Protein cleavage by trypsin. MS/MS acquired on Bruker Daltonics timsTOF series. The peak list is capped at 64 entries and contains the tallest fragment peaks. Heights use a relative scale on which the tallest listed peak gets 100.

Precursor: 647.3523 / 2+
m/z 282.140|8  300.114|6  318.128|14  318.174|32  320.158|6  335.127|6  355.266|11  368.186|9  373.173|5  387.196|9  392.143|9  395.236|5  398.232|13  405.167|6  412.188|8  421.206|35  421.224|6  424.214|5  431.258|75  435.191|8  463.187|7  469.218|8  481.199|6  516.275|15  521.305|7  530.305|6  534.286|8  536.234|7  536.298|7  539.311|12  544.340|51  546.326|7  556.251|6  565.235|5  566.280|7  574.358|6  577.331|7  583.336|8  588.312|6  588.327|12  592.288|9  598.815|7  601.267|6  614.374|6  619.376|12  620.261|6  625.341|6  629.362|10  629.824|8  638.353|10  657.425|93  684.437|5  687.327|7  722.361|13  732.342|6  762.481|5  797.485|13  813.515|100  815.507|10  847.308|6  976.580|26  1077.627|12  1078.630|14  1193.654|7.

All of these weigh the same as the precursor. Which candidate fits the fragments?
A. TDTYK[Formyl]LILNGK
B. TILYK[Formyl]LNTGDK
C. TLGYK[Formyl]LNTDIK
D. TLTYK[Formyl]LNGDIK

A - TDTYK[Formyl]LILNGK.

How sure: 0.90
Interpreted peaks: {"y7+": 813.515, "y6+": 657.425, "y4+": 431.258, "y5+": 544.340, "internal TYK[Formyl]": 421.206, "y3+": 318.174, "y8+": 976.580, "b3+": 318.128, "y9+ M+1": 1078.630, "y9++": 539.311, "y9+": 1077.627, "prec-H2O++": 638.353, "internal TYK[Formyl]L": 534.286, "internal DTYK[Formyl]": 536.234, "b4-H2O+": 463.187, "internal YK[Formyl]LI": 546.326, "y10-NH3++": 588.312, "b6-H2O+": 732.342, "internal YK[Formyl]": 320.158, "b3-H2O+": 300.114, "y9-H2O++": 530.305, "b4+": 481.199, "b5-NH3+": 620.261}